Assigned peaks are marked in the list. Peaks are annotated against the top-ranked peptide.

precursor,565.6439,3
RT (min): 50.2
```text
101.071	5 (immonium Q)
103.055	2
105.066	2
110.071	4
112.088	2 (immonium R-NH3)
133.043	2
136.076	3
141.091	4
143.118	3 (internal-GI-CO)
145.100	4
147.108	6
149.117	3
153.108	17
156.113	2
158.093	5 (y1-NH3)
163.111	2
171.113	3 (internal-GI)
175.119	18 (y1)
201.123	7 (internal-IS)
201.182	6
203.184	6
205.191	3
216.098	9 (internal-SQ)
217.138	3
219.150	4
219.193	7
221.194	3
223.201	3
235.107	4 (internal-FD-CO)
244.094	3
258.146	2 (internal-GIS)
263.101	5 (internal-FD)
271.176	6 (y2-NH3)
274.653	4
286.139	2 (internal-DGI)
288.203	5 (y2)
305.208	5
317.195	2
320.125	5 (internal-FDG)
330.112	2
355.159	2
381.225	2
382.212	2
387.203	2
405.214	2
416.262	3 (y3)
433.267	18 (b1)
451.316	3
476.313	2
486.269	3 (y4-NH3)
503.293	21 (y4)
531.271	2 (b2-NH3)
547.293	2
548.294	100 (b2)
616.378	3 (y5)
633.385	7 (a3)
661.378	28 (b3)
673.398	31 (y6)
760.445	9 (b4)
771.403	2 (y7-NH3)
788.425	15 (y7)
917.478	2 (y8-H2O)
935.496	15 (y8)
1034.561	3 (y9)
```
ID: [iTRAQ8plex]-QDIVFDGISQIR (90%)
Molecular formula: C68[13C]7H123N20[15N]O23
Monoisotopic mass: 1693.9306 Da
Error: -12.2 ppm
Intensity explained: 75%
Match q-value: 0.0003
Observed mass: 1693.910 Da
Order not fixed by the main ion series: none

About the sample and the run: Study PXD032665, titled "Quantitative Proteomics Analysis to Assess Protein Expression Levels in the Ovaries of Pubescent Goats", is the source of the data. Sample source (organism): Capra hircus. Sample details: strain: Anhui white goat; material: ovary; itraq mix: prepubertal and pubertal ovaries. Proteins were proteolysed with trypsin. Tandem mass spectra were obtained on Q Exactive HF.